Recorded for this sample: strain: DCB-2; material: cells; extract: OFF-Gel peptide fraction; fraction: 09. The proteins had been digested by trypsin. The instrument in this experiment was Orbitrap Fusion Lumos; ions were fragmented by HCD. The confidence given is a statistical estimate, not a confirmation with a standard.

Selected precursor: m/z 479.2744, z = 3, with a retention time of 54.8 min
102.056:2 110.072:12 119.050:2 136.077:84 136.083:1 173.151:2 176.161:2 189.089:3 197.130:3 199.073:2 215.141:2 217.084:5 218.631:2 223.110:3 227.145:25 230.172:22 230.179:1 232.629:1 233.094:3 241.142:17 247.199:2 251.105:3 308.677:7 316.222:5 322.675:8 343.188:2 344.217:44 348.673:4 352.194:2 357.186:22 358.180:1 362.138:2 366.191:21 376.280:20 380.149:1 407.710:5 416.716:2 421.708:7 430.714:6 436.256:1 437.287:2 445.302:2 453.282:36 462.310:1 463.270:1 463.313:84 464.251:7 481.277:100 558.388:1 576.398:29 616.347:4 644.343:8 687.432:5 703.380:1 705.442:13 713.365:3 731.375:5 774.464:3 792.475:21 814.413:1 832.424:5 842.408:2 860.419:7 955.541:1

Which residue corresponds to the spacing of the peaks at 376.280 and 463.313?
Peak-to-peak difference 87.033; matches serine (S), residue mass 87.032.

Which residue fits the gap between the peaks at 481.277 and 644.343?
Difference 163.066, in line with tyrosine (Y) (residue mass 163.063).

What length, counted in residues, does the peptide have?
Residues: 8.

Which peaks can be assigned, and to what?
376.280 = y1 | 463.313 = y2 | 576.398 = y3 | 705.442 = y4 | 792.475 = y5 | 955.541 = y6 | 344.217 = b1 | 481.277 = b2 | 241.142 = b2^2 | 644.343 = b3 | 322.675 = b3^2 | 731.375 = b4 | 366.191 = b4^2 | 860.419 = b5 | 430.714 = b5^2 | 445.302 = y2-H2O | 558.388 = y3-H2O | 687.432 = y4-H2O | 774.464 = y5-H2O | 463.270 = b2-H2O | 464.251 = b2-NH3 | 232.629 = b2-NH3^2 | 713.365 = b4-H2O | 357.186 = b4-H2O^2 | 842.408 = b5-H2O | 421.708 = b5-H2O^2 | 316.222 = a1 | 453.282 = a2 | 616.347 = a3 | 703.380 = a4 | 832.424 = a5 | 189.089 = int(SE-CO) | 199.073 = int(SE-H2O) | 217.084 = int(SE) | 223.110 = int(YS-CO) | 233.094 = int(YS-H2O) | 251.105 = int(YS) | 362.138 = int(YSE-H2O) | 380.149 = int(YSE) | 102.056 = Imm-E | 110.072 = Imm-H | 136.077 = Imm-Y | 230.172 = cleaved tag

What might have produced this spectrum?
(+229.16)-NHYSEISK(+229.16) (0.99)